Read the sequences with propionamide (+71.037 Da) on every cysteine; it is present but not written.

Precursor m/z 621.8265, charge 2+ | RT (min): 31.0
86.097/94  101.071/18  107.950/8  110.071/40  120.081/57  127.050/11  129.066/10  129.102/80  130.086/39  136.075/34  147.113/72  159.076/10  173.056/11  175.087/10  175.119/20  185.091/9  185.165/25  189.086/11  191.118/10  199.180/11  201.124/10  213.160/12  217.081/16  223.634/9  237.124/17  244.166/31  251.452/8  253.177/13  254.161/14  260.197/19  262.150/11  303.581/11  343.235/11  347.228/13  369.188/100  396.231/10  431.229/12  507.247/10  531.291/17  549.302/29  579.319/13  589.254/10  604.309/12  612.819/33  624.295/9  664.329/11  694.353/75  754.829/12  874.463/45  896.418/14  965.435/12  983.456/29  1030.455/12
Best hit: RPDPIDW[+15.9949]SLK, probability 0.90
Formula: C56H87N15O17; Monoisotopic mass: 1241.6404 Da; Mass error: -1.6 ppm; Matched intensity: 58%; Bond coverage: 7 of 9; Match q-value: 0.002; Precursor neutral mass: 1241.638 Da
Assignments: 369.188 b_3+, 86.097 immonium L/I, 129.102 y_1-H2O+, 694.353 b_6+, 147.113 y_1+, 874.463 y_7+, 130.086 y_1-NH3+, 612.819 prec-H2O++, 549.302 y_4+, 983.456 b_8+, 260.197 y_2+, 531.291 y_4-H2O+, 896.418 b_7+, 254.161 b_2+, 347.228 y_3+, 579.319 b_5+, 965.435 b_8-H2O+, 664.329 y_5+, 201.124 internal-SL

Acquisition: Organism of origin: Bos taurus. The sample: strain: German Holstein; material: kidney cortex and medulla; medium: total mixed ration, 15% crude protein. Protease: trypsin. The data come from Q Exactive HF.